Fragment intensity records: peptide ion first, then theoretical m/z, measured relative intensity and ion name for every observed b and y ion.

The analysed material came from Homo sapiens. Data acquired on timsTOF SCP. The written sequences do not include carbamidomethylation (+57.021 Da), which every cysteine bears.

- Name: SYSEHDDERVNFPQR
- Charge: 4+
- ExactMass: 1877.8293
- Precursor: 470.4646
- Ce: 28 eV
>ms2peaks
* 251.103 ... 77 b_2
* 400.230 ... 88 y_3
* 523.281 ... 100 y_8++
* 547.299 ... 43 y_4
* 580.794 ... 67 y_9++
* 638.307 ... 67 y_10++
* 661.342 ... 48 y_5
* 706.837 ... 53 y_11++
* 760.410 ... 40 y_6
* 771.358 ... 62 y_12++
* 814.874 ... 55 y_13++

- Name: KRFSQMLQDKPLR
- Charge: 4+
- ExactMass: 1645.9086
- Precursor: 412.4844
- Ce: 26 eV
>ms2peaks
* 288.203 ... 56 y_2
* 314.692 ... 21 y_5++
* 385.256 ... 70 y_3
* 389.705 ... 60 b_6++
* 435.264 ... 100 y_7++
* 446.247 ... 73 b_7++
* 513.351 ... 93 y_4
* 519.304 ... 51 b_4
* 628.378 ... 56 y_5
* 647.362 ... 52 b_5
* 756.436 ... 70 y_6
* 778.403 ... 29 b_6
* 869.520 ... 51 y_7
* 891.487 ... 37 b_7

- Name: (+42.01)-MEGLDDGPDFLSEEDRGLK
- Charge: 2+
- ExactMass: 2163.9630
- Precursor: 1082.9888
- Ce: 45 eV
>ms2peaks
* 260.197 ... 79 y_2
* 360.122 ... 75 b_3
* 473.206 ... 60 b_4
* 473.319 ... 100 y_4
* 588.346 ... 58 y_5
* 703.260 ... 56 b_6
* 760.282 ... 29 b_7

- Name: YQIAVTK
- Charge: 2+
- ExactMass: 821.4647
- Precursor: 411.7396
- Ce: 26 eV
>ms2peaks
* 248.160 ... 88 y_2
* 292.129 ... 97 b_2
* 347.229 ... 89 y_3
* 405.213 ... 87 b_3
* 418.266 ... 72 y_4
* 476.250 ... 81 b_4
* 531.350 ... 100 y_5
* 575.319 ... 60 b_5
* 659.409 ... 72 y_6

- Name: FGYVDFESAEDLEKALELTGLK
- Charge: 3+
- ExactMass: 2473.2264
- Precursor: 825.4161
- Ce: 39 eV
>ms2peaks
* 317.218 ... 38 y_3
* 368.160 ... 60 b_3
* 467.229 ... 100 b_4
* 531.350 ... 19 y_5
* 582.256 ... 24 b_5
* 660.393 ... 31 y_6
* 729.324 ... 23 b_6
* 729.906 ... 36 y_13++
* 773.477 ... 42 y_7
* 808.941 ... 51 y_15++
* 844.514 ... 45 y_8
* 873.462 ... 33 y_16++
* 946.996 ... 45 y_17++
* 972.609 ... 9 y_9
* 1004.510 ... 42 y_18++
* 1054.044 ... 55 y_19++
* 1164.568 ... 40 b_21++
* 1329.762 ... 24 y_12

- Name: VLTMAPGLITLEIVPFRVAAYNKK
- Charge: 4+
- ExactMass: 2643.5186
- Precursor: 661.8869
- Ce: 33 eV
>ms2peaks
* 314.207 ... 100 b_3
* 516.285 ... 21 b_5
* 597.343 ... 54 y_10++
* 703.419 ... 99 y_12++
* 767.941 ... 77 y_13++
* 783.443 ... 22 b_8
* 875.007 ... 82 y_15++
* 931.549 ... 63 y_16++
* 997.575 ... 54 b_10

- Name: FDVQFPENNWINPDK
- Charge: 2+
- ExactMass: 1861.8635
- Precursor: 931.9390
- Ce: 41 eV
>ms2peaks
* 359.193 ... 43 y_3
* 362.171 ... 50 b_3
* 473.235 ... 60 y_4
* 490.230 ... 57 b_4
* 586.320 ... 53 y_5
* 637.298 ... 60 b_5
* 734.351 ... 33 b_6
* 772.399 ... 35 y_6
* 863.393 ... 64 b_7
* 886.442 ... 100 y_7
* 1226.580 ... 50 y_10
* 1373.648 ... 55 y_11

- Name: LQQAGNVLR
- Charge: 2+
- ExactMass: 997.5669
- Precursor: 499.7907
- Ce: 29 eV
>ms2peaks
* 242.150 ... 61 b_2
* 370.208 ... 36 b_3
* 387.271 ... 25 y_3
* 441.246 ... 23 b_4
* 501.314 ... 31 y_4
* 558.336 ... 29 y_5
* 612.310 ... 30 b_6
* 629.373 ... 88 y_6
* 757.432 ... 100 y_7
* 824.462 ... 41 b_8
* 885.490 ... 23 y_8

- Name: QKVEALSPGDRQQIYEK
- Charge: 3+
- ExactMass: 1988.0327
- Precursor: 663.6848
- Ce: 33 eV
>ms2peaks
* 257.161 ... 77 b_2
* 276.155 ... 60 y_2
* 356.229 ... 76 b_3
* 427.243 ... 56 b_8++
* 439.219 ... 40 y_3
* 482.764 ... 36 y_7++
* 485.272 ... 22 b_4
* 540.278 ... 24 y_8++
* 552.303 ... 65 y_4
* 568.788 ... 100 y_9++
* 617.315 ... 60 y_10++
* 660.831 ... 78 y_11++
* 669.393 ... 42 b_6
* 680.361 ... 29 y_5
* 717.373 ... 64 y_12++
* 752.891 ... 88 y_13++
* 756.425 ... 60 b_7
* 808.420 ... 50 y_6
* 817.413 ... 57 y_14++
* 866.947 ... 82 y_15++
* 930.994 ... 42 y_16++
* 1136.569 ... 23 y_9
* 1233.622 ... 53 y_10
* 1550.828 ... 6 b_14

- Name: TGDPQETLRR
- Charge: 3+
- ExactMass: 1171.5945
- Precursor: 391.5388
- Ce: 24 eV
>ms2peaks
* 273.180 ... 66 y_4++
* 331.220 ... 45 y_2
* 337.701 ... 81 y_5++
* 401.730 ... 41 y_6++
* 450.257 ... 100 y_7++
* 499.215 ... 31 b_5
* 499.749 ... 31 b_9++
* 507.770 ... 38 y_8++
* 536.281 ... 88 y_9++
* 545.352 ... 23 y_4
* 674.394 ... 29 y_5
* 802.453 ... 18 y_6

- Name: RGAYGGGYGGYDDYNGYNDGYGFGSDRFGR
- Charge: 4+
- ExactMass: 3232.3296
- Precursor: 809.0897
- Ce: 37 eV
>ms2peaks
* 391.683 ... 100 b_8++
* 420.193 ... 74 b_9++
* 499.744 ... 76 y_9++
* 505.252 ... 57 b_5
* 535.310 ... 54 y_4
* 562.273 ... 35 b_6
* 587.749 ... 46 b_12++
* 619.295 ... 65 b_7
* 645.263 ... 91 b_13++
* 724.321 ... 76 y_13++
* 782.358 ... 49 b_8
* 783.816 ... 100 b_15++
* 812.327 ... 7 b_16++
* 834.363 ... 64 y_15++
* 839.379 ... 44 b_9
* 891.385 ... 70 y_16++
* 896.401 ... 45 b_10
* 972.917 ... 88 y_17++
* 1030.430 ... 83 y_18++
* 1059.464 ... 36 b_11
* 1087.944 ... 49 y_19++
* 1169.475 ... 68 y_20++
* 1197.986 ... 67 y_21++
* 1289.518 ... 31 b_13
* 1610.698 ... 7 y_14

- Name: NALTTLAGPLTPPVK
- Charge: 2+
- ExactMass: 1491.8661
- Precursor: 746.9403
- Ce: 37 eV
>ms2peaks
* 299.171 ... 29 b_3
* 400.219 ... 48 b_4
* 440.287 ... 100 y_4
* 501.267 ... 36 b_5
* 541.334 ... 22 y_5
* 614.351 ... 18 b_6
* 685.388 ... 40 b_7
* 751.471 ... 32 y_7
* 808.493 ... 27 y_8
* 879.530 ... 46 y_9
* 992.614 ... 15 y_10
* 1053.594 ... 28 b_11
* 1093.662 ... 10 y_11
* 1194.709 ... 19 y_12

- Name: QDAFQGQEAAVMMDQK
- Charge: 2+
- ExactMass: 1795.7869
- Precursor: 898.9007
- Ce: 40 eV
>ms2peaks
* 390.198 ... 41 y_3
* 462.198 ... 73 b_4
* 521.239 ... 66 y_4
* 590.257 ... 100 b_5
* 652.279 ... 42 y_5
* 822.385 ... 57 y_7
* 893.422 ... 79 y_8
* 1022.465 ... 65 y_9

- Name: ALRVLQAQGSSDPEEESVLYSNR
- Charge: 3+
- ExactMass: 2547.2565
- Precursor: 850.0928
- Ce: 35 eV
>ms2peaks
* 289.162 ... 38 y_2
* 341.224 ... 33 b_6++
* 341.230 ... 26 b_3
* 376.194 ... 40 y_3
* 376.208 ... 39 y_6++
* 376.742 ... 41 b_7++
* 440.298 ... 39 b_4
* 440.772 ... 44 b_8++
* 469.283 ... 24 b_9++
* 484.246 ... 30 y_8++
* 512.799 ... 25 b_10++
* 539.257 ... 100 y_4
* 553.382 ... 81 b_5
* 556.315 ... 43 b_11++
* 613.828 ... 80 b_12++
* 652.341 ... 92 y_5
* 661.815 ... 66 y_11++
* 662.354 ... 34 b_13++
* 681.441 ... 36 b_6
* 719.328 ... 31 y_12++
* 726.876 ... 27 b_14++
* 751.410 ... 17 y_6
* 752.478 ... 42 b_7
* 791.397 ... 49 b_15++
* 806.360 ... 29 y_14++
* 834.871 ... 41 y_15++
* 838.442 ... 57 y_7
* 855.918 ... 33 b_16++
* 880.536 ... 27 b_8
* 898.900 ... 5 y_16++
* 899.434 ... 38 b_17++
* 934.419 ... 37 y_17++
* 937.558 ... 20 b_9
* 948.969 ... 18 b_18++
* 967.484 ... 56 y_8
* 998.448 ... 26 y_18++
* 1005.511 ... 27 b_19++
* 1024.590 ... 17 b_10
* 1096.527 ... 13 y_9
* 1225.570 ... 18 y_10
* 1226.649 ... 18 b_12
* 1322.622 ... 15 y_11